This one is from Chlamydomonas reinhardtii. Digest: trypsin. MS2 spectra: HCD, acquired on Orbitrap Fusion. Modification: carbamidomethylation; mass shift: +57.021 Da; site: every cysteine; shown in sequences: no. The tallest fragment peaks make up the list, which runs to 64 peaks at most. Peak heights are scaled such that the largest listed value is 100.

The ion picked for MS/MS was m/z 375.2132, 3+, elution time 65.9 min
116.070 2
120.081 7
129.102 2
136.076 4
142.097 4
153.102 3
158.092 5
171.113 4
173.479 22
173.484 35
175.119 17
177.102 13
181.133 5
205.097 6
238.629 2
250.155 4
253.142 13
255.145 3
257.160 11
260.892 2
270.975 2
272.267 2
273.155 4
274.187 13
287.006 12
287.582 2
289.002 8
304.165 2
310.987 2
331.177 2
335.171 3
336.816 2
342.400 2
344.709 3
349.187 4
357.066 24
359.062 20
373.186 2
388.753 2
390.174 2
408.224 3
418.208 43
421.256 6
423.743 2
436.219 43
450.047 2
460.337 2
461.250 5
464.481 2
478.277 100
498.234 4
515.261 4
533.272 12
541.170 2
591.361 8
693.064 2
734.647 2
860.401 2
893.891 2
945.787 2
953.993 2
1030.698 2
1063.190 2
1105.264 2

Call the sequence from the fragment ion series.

The precursor appears at m/z 375.2132 with charge 3+; its neutral mass is 1122.618 Da.

y series, C-terminal residue first, counted from water plus a proton (19.018):
y1 175.119: +156.101 = R
y2 274.187: +99.068 = V
y3 421.256: +147.069 = F
y4 478.277: +57.021 = G
y5 591.361: +113.084 = L/I
Whole peptide (MH+) minus the last y ion: 532.26 = a gap (residues unknown)

b ladder as read from the N-terminus, with a proton (1.007) as the base:
b(n) 349.187: +348.180 = a gap (residues unknown)
b(n) 436.219: +87.032 = S
b(n) 533.272: +97.053 = P

Partial sequence: [348.180 Da]SPLGFVR. Any L could be I.

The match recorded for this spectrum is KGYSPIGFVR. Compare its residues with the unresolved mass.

KGY weighs 348.180, for the gap of 348.180.
The peptide's calculated mass is 1122.619 Da.

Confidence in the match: near certain
Fragment annotation: {"120.081": "Imm-F", "136.076": "Imm-Y", "158.092": "y1-NH3", "171.113": "internal IG", "175.119": "y1", "177.102": "internal GF-CO", "205.097": "internal GF", "257.160": "y2-NH3", "274.187": "y2", "304.165": "internal GFV", "331.177": "b3-H2O", "344.709": "y6^2", "349.187": "b3", "408.224": "a4", "418.208": "b4-H2O", "421.256": "y3", "436.219": "b4", "461.250": "y4-NH3", "478.277": "y4", "515.261": "b5-H2O", "533.272": "b5", "591.361": "y5"}